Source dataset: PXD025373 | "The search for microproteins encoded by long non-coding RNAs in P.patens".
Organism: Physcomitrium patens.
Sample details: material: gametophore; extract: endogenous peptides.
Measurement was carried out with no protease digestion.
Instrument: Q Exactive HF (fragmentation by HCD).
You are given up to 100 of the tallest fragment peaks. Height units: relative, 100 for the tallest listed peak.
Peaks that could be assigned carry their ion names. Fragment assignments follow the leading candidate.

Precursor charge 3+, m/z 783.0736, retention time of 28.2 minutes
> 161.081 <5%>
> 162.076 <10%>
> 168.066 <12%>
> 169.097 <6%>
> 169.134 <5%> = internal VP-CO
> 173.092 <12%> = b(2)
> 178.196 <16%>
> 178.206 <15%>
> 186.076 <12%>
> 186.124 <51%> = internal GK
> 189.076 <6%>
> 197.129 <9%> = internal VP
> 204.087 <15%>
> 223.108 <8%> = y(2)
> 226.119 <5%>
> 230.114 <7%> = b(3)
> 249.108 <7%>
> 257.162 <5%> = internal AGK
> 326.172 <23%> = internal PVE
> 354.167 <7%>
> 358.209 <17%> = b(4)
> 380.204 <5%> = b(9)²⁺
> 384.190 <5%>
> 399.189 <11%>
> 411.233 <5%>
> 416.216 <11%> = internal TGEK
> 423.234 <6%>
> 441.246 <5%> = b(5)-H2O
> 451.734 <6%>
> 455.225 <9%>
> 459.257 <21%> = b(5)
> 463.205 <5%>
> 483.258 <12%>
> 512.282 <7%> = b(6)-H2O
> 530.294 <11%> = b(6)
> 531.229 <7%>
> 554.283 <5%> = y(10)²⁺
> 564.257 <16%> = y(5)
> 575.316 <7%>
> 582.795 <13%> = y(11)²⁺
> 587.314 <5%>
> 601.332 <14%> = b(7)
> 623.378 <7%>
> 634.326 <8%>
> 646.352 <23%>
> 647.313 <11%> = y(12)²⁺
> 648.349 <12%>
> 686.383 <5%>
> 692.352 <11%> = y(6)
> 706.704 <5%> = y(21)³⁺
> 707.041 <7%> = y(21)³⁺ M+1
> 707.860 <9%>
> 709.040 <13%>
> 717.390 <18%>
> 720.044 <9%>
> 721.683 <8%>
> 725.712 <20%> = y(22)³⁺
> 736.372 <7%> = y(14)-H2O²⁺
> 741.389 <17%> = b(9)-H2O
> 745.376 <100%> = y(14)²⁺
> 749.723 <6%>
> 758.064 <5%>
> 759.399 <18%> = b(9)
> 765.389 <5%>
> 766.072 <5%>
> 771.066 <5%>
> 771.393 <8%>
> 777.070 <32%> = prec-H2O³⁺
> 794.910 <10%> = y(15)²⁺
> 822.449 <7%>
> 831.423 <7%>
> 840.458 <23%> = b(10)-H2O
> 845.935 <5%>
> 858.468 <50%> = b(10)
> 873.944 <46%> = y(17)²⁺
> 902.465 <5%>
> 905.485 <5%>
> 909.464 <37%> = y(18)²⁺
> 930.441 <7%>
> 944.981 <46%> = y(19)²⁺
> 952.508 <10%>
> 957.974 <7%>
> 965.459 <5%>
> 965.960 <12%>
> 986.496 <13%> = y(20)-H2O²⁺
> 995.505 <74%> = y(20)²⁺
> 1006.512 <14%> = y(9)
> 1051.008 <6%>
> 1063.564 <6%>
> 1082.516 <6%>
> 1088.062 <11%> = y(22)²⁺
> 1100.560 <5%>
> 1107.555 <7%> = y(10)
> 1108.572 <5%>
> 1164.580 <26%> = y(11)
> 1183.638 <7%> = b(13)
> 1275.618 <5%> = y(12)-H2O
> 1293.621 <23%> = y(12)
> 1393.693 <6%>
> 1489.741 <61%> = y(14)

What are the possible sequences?
TAGKTAAGTVPVEGTGEKKHGFFG
Reliability: 99%
Competing matches: none found